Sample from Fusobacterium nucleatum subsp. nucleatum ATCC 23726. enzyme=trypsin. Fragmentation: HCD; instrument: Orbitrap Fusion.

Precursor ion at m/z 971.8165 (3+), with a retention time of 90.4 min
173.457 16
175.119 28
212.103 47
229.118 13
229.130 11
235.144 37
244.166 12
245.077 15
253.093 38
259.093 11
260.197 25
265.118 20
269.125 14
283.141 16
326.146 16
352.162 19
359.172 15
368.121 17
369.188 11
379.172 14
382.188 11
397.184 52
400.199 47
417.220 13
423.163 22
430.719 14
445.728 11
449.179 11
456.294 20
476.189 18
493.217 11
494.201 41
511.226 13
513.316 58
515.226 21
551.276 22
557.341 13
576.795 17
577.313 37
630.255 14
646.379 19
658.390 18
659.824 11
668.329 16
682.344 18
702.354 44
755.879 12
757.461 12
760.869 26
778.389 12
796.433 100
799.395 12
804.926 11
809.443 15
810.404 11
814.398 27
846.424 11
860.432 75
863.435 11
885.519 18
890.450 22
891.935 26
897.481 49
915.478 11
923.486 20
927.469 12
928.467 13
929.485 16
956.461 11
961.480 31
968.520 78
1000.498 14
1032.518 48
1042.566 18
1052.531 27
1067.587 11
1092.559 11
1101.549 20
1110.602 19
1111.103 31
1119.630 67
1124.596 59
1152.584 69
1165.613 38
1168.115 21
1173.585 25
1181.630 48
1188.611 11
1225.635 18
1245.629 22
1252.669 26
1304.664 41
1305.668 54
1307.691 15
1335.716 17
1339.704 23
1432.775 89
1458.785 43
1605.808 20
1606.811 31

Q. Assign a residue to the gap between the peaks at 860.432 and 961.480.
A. The peaks are 101.048 apart, matching threonine (T) with residue mass 101.048.

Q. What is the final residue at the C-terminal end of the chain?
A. Arginine (R).

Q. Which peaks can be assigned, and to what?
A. 175.119 y1, 235.144 a2, 352.162 VHD internal, 359.172 PNF internal, 368.121 HDN(deam) internal, 400.199 b3, 430.719 y8(2+), 513.316 y5-CH4SO, 515.226 b4, 576.795 b10(2+), 577.313 y5, 630.255 b5, 682.344 b12(2+), 702.354 y15(2+), 755.879 b13(2+), 796.433 y8-CH4SO, 799.395 b14(2+), 860.432 y8, 891.935 b17(2+), 897.481 y9-CH4SO, 928.467 a8, 956.461 b8, 961.480 y9, 968.520 y10-CH4SO, 1032.518 y10, 1067.587 y11-CH4SO, 1124.596 a10, 1152.584 b10, 1181.630 y13-CH4SO, 1188.611 y12, 1245.629 y13, 1252.669 y14-CH4SO, 1339.704 y15-CH4SO

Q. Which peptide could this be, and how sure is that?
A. {"YVHDN(deam)GRLPVPNFSAGGVATPADAALM(ox)R": "98%"}

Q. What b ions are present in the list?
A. b3, b4, b5, b8, b10, b12, b13, b14 and b17.

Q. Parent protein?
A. Pyridoxal 5'-phosphate synthase subunit PdxS (pdxS, Q8RDP7), residues 186 to 213.